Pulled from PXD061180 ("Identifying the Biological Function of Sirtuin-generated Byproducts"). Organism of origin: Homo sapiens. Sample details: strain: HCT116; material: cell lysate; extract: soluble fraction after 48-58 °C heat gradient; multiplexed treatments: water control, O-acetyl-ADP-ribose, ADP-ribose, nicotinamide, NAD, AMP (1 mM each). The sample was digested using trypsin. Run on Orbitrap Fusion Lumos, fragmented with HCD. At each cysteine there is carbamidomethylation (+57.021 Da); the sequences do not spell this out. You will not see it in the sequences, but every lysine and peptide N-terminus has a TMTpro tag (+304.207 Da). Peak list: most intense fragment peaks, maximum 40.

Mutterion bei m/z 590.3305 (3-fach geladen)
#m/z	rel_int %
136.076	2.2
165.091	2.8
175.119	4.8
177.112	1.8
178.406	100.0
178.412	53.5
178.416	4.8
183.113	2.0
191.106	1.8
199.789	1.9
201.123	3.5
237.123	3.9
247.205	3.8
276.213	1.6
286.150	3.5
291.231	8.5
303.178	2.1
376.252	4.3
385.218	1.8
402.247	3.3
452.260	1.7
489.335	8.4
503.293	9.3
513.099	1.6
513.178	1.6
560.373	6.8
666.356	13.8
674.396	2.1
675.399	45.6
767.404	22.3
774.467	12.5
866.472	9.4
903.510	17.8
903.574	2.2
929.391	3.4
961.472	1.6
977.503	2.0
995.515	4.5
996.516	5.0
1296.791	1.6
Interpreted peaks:
y1 +R 175.119
y2 +Q 303.178
y3 +V 402.247
y4 +T 503.293
y5 +Y 666.356
y6 +T 767.404
y7 +V 866.472
y8 +E 995.515
b1 +A 376.252
b2 +L 489.335
b3 +A 560.373
b4 +D 675.399
b5 +V 774.467
b6 +E 903.510
y2-NH3 286.150
y3-NH3 385.218
y8-H2O 977.503
int VT-H2O 183.113
int VT 201.123
immonium Y 136.076
y8+i 996.516
Assignment: ALADVEVTYTVQR
Confidence in the match: almost certain
PTMs: only the fixed ones
Molecular formula: C72[13C]7H130N18[15N]2O25
Precursor error: +0.3 ppm
Matched intensity: 48%
Protein: Thimet oligopeptidase (THOP1, P52888)
Location: 67-79
Precursor neutral mass: 1767.970 Da
Residues whose order the peaks leave open: none